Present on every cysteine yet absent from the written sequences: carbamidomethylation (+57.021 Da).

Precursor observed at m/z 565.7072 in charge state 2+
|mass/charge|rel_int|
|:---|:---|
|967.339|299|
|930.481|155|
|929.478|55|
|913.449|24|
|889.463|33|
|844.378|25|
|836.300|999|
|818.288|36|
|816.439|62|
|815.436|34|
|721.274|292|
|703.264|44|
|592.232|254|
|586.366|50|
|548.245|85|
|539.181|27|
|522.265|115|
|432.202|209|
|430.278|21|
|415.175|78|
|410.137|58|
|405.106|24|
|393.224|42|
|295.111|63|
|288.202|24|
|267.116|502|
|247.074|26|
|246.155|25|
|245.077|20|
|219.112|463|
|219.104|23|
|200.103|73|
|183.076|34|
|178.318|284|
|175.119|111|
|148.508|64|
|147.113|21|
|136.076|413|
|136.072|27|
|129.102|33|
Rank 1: YMDECPCR [99%]
Formula: C44H67N13O16S3
Explained intensity: 66%
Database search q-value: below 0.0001
Annotated peaks: y1 175.119, y3 432.202, y4 592.232, y5 721.274, y6 836.300, y7 967.339, b2 295.111, b3 410.137, b4 539.181, y3-17 415.175, y5-18 703.264, y6-18 818.288, a2 267.116, internal DE 245.077, internal MD 247.074, internal DEC 405.106, imm(Y) 136.076

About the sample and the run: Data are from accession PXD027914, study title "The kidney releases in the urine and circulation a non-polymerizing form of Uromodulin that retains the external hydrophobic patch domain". Sample details: organism: Homo sapiens; method: Orbitrap Fusion Lumos, trypsin digest, EThcD. Digestion: trypsin. How were the ions fragmented? By HCD.